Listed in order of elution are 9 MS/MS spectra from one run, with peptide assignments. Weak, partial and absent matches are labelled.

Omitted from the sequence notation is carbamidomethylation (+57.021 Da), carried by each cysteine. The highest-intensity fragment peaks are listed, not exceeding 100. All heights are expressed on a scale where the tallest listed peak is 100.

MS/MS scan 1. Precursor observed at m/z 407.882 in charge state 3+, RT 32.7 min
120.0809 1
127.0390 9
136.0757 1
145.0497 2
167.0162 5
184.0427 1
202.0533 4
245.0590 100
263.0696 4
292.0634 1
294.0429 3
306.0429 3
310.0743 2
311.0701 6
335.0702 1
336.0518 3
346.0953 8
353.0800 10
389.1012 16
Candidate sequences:
#1 IQYGSFSYKK via the M+1 peak (35%)
Peak identities: 120.0809 immonium F; 136.0757 immonium Y

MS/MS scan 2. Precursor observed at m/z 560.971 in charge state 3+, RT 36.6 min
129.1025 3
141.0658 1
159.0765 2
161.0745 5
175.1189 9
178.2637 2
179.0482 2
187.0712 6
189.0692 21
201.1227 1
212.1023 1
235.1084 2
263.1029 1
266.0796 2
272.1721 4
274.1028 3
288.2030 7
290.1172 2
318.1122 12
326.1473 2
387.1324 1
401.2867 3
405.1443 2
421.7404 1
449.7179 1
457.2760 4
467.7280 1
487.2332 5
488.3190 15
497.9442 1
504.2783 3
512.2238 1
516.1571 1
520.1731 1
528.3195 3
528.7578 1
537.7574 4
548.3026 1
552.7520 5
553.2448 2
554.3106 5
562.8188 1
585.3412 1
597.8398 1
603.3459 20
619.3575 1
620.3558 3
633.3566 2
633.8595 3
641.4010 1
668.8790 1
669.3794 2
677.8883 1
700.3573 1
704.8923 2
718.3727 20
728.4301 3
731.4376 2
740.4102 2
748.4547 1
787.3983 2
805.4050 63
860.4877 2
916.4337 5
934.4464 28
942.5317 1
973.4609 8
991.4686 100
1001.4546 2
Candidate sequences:
#1 TSHWPKDVSLAPNVK via the M+2 peak (90%)
Share of listed intensity explained: 12%
Peak identities: 129.1025 y1-H2O; 326.1473 b3; 457.2760 y4; 467.7280 b8-NH3²⁺; 512.2238 b4; 528.3195 y5; 641.4010 y6; 668.8790 y12-NH3²⁺; 669.3794 y12-NH3²⁺ 13C; 728.4301 y7; 934.4464 b8-NH3; 942.5317 y9

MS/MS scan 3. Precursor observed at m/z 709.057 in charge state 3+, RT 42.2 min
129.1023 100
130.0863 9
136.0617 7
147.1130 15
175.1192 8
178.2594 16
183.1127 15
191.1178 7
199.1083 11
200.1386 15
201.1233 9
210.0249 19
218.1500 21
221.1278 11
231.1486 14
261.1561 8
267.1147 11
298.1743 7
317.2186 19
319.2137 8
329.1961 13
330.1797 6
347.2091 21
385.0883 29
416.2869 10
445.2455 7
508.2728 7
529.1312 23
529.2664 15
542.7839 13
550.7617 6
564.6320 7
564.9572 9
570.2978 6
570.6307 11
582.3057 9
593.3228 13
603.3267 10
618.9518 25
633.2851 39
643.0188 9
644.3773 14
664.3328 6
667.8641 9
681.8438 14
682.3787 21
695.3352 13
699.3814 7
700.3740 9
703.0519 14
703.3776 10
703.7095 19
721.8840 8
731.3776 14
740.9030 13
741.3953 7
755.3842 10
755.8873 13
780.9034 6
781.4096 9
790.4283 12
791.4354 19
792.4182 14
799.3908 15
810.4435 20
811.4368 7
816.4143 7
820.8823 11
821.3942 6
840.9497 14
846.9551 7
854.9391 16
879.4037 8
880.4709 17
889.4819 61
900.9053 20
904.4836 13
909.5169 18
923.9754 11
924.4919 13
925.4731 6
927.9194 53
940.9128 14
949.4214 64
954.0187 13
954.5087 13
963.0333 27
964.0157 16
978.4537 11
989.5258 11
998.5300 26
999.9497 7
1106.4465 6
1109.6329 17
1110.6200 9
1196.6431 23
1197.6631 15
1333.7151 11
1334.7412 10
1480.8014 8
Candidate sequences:
#1 KAFPTVFHSSLVQHEVVAK via the M+1 peak (99%)
Share of listed intensity explained: 51%
Peak identities: 129.1023 y1-H2O; 130.0863 y1-NH3; 147.1130 y1; 183.1127 b2-NH3; 199.1083 int PT; 200.1386 b2; 201.1233 y2-NH3; 218.1500 y2; 298.1743 int PTV; 317.2186 y3; 319.2137 a3; 329.1961 b3-H2O; 330.1797 b3-NH3; 347.2091 b3; 416.2869 y4; 445.2455 int FPTV; 508.2728 b9²⁺; 542.7839 b10-H2O²⁺; 582.3057 int PTVFH; 593.3228 y16³⁺; 644.3773 b6; 682.3787 y6; 703.0519 prec-NH3³⁺; 721.8840 b13²⁺; 740.9030 y13²⁺; 781.4096 b14-H2O²⁺; 790.4283 b14²⁺; 791.4354 b7; 810.4435 y7; 840.9497 y15²⁺; 854.9391 b15²⁺; 880.4709 y16-H2O²⁺; 889.4819 y16²⁺; 904.4836 b16²⁺; 909.5169 y8; 954.0187 b17²⁺; 954.5087 y17-NH3²⁺; 963.0333 y17²⁺; 989.5258 b18²⁺; 998.5300 y18²⁺; 1109.6329 y10; 1196.6431 y11; 1197.6631 b11-H2O; 1333.7151 y12; 1480.8014 y13

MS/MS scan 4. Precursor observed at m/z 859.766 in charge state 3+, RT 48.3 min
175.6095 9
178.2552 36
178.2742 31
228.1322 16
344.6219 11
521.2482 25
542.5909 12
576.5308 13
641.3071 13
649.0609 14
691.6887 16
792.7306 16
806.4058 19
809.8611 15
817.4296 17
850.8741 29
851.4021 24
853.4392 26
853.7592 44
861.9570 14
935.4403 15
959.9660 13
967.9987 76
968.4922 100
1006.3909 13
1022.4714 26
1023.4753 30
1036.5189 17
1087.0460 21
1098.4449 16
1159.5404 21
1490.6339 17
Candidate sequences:
#1 VTMATHPDGFRLEGPLAAAHSSGPR via the M+2 peak (90%)
Share of listed intensity explained: 37%
Peak identities: 641.3071 b6; 853.4392 y9; 861.9570 y17²⁺; 959.9660 b19-NH3²⁺; 967.9987 y19²⁺; 968.4922 b19²⁺; 1036.5189 y20²⁺; 1087.0460 y21²⁺

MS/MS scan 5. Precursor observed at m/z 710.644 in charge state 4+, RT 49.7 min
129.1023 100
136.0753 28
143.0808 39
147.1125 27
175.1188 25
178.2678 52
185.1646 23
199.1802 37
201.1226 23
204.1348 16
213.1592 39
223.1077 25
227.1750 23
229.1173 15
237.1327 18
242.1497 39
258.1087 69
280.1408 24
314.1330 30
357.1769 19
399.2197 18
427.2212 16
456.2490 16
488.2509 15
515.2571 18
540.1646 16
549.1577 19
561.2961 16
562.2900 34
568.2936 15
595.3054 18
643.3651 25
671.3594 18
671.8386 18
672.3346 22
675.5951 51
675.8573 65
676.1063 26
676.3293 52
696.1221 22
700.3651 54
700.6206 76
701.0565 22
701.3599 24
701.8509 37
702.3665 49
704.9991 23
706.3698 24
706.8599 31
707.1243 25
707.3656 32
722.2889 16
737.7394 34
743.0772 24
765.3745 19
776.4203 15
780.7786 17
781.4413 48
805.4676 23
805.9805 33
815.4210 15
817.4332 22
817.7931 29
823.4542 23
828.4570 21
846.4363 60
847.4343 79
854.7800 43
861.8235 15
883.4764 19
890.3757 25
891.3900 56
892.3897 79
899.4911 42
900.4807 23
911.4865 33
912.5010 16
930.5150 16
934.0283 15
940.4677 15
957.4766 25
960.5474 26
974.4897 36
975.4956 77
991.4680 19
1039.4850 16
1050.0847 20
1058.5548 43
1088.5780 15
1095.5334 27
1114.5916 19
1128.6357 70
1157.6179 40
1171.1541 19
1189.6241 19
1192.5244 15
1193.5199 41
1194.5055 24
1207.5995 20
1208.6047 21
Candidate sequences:
#1 AADLQIQMTKEPQKKPAPSQALLFGK via the M+1 peak (90%)
Share of listed intensity explained: 20%
Peak identities: 129.1023 y1-H2O; 143.0808 b2; 147.1125 y1; 204.1348 y2; 258.1087 b3; 595.3054 b6-NH3; 743.0772 y20³⁺; 780.7786 y21³⁺; 805.4676 y15²⁺; 823.4542 y22³⁺; 847.4343 b15-NH3²⁺; 899.4911 y24³⁺; 934.0283 y17²⁺; 960.5474 y9; 1050.0847 y19²⁺; 1128.6357 y11

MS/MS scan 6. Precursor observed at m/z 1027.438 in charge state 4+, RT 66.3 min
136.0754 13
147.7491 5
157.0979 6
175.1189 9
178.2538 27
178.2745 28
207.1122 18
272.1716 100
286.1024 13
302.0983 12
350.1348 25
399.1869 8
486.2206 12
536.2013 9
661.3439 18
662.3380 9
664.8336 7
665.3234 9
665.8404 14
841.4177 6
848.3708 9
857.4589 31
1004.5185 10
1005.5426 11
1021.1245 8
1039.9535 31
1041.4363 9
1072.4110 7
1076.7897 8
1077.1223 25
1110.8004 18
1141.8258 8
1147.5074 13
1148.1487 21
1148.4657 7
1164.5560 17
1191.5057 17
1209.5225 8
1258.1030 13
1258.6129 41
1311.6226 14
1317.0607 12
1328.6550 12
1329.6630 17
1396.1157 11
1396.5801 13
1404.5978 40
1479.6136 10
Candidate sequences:
#1 AYDADLQTGTNYCSQTTHPNGDCSHFCFPVPNFQR via the M+1 peak (85%)
Share of listed intensity explained: 35%
Peak identities: 136.0754 immonium Y; 175.1189 y1; 207.1122 a2; 302.0983 int DAD; 350.1348 b3; 536.2013 b5; 661.3439 y5; 848.3708 y13²⁺; 857.4589 y7; 1004.5185 y8; 1039.9535 y17²⁺; 1076.7897 y27³⁺; 1077.1223 y27³⁺ 13C; 1148.4657 b21²⁺; 1164.5560 y9; 1209.5225 y20²⁺; 1311.6226 y10; 1317.0607 y22²⁺

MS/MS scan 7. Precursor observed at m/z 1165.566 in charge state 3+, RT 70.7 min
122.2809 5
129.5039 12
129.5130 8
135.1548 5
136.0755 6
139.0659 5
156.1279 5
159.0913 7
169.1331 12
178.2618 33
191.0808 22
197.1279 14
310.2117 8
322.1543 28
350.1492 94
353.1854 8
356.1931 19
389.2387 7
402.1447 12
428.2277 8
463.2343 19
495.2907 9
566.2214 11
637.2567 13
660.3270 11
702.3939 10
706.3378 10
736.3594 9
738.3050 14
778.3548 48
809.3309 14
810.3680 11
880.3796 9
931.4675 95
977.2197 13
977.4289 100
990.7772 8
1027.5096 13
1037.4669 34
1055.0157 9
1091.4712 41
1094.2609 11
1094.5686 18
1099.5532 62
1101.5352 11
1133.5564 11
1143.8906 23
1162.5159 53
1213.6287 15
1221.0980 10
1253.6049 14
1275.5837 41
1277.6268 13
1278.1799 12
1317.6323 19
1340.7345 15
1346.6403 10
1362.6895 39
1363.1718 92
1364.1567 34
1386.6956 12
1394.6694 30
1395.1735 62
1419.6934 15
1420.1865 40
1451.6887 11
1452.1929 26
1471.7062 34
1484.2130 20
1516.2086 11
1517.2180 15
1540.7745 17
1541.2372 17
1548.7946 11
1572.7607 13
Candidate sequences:
#1 YWLQNPGELQ[+0.9840]RPSFSAM[+15.9949]PVLANPAATAACCR via the M+1 peak (70%)
#2 YWLQNPGELQRPSFSAM[+15.9949]PVLANPAATAACCR via the M+2 peak (10%)
#3 YWLQN[+0.9840]PGELQRPSFSAM[+15.9949]PVLANPAATAACCR via the M+1 peak (5%)
Peak identities for the first candidate: 136.0755 immonium Y; 159.0913 immonium W; 169.1331 int PV-CO; 197.1279 int PV; 310.2117 int PVL; 322.1543 a2; 350.1492 b2; 356.1931 int LQN; 428.2277 int WLQ; 463.2343 b3; 495.2907 int PVLAN; 566.2214 y4; 637.2567 y5; 736.3594 y14²⁺; 738.3050 y6; 809.3309 y7; 880.3796 y8; 977.4289 y9; 1091.4712 y10; 1101.5352 b9; 1143.8906 prec-CH4SO³⁺; 1162.5159 y11; 1253.6049 y23²⁺; 1275.5837 y12; 1346.6403 y25²⁺; 1363.1718 y26-CH4SO²⁺; 1386.6956 b11; 1395.1735 y26²⁺; 1420.1865 b26-H2O²⁺; 1452.1929 y27²⁺; 1471.7062 y14; 1484.2130 y28-CH4SO²⁺; 1516.2086 y28²⁺; 1572.7607 y29²⁺

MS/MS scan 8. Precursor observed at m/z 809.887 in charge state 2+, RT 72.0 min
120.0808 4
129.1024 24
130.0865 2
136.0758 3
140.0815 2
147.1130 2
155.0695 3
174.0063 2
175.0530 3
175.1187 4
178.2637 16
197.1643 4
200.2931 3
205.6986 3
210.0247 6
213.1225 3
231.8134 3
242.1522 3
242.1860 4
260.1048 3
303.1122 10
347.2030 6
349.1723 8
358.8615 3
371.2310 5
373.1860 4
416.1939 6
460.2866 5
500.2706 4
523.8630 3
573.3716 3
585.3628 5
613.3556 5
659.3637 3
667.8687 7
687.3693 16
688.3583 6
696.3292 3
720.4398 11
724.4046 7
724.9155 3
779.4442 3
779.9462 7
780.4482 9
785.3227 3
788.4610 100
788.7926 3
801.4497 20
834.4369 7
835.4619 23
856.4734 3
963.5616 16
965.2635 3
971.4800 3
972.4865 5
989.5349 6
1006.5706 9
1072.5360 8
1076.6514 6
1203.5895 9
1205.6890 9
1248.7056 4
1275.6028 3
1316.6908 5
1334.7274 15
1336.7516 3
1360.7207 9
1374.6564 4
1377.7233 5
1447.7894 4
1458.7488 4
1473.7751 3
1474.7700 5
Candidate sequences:
#1 [+43.0058]-MQIMTHFPGAISDK (90%)
Share of listed intensity explained: 20%
Peak identities: 120.0808 immonium F; 129.1024 y1-H2O; 130.0865 y1-NH3; 147.1130 y1; 175.0530 b1; 303.1122 b2; 349.1723 y3; 416.1939 b3; 687.3693 y7; 834.4369 y8; 971.4800 y9; 1072.5360 y10; 1203.5895 y11; 1316.6908 y12

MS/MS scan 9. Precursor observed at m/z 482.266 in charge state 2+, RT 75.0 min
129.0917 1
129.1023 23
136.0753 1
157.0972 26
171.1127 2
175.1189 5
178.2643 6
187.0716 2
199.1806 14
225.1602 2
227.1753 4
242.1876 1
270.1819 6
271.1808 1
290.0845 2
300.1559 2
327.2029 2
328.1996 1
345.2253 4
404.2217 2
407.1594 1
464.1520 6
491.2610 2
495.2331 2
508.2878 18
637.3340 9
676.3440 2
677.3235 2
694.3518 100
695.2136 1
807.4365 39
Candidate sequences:
#1 [+43.0058]-LIGEYGLR (85%)
Share of listed intensity explained: 86%
Peak identities: 129.1023 a1; 136.0753 immonium Y; 157.0972 b1; 171.1127 int IG; 175.1189 y1; 187.0716 int GE; 242.1876 a2; 270.1819 b2; 300.1559 int IGE; 327.2029 b3; 328.1996 y3-NH3; 345.2253 y3; 404.2217 y7²⁺; 407.1594 int GEYG; 491.2610 y4-NH3; 508.2878 y4; 637.3340 y5; 676.3440 y6-H2O; 677.3235 y6-NH3; 694.3518 y6; 807.4365 y7

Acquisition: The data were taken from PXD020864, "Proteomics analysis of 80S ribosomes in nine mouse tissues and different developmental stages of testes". The sample derives from Mus musculus. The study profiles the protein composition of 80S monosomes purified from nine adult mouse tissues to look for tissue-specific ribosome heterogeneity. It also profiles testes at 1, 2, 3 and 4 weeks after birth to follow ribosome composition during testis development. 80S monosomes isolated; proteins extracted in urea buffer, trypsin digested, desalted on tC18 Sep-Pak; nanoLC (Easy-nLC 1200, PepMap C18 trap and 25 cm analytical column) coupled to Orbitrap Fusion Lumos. The sample: material: kidney; time: adult; extract: 80S ribosome (monosome) proteins. The peptides come from proteins digested with trypsin. Fragment spectra were generated by HCD and measured on Orbitrap Fusion Lumos.